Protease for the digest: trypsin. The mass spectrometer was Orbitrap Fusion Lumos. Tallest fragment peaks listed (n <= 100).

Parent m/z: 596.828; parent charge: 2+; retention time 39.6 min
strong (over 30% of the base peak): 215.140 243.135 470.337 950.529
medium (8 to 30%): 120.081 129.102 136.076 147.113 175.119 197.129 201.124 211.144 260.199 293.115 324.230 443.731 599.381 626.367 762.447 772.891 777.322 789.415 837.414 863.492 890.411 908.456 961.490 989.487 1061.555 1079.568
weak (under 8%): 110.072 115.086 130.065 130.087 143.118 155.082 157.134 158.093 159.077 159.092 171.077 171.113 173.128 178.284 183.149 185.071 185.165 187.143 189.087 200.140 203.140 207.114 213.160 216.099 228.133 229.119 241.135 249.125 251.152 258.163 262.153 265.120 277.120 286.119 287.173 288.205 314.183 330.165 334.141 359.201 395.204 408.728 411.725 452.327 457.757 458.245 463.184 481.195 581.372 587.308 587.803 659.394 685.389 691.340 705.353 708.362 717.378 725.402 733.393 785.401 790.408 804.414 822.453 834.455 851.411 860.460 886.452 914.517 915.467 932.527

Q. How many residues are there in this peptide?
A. Residues: 10.

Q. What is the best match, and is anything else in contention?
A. LESTYEPLLK, high, 99%

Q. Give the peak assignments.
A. 147.113 is y1, 260.199 is y2, 470.337 is y4, 599.381 is y5, 762.447 is y6, 863.492 is y7, 950.529 is y8, 1079.568 is y9, 243.135 is b2, 330.165 is b3, 129.102 is y1-H2O, 130.087 is y1-NH3, 452.327 is y4-H2O, 581.372 is y5-H2O, 1061.555 is y9-H2O, 215.140 is a2, 171.077 is int ST-H2O, 183.149 is int PL-CO, 189.087 is int ST, 211.144 is int PL, 265.120 is int TY, 293.115 is int YE, 324.230 is int PLL, 481.195 is int ESTY, 136.076 is immonium Y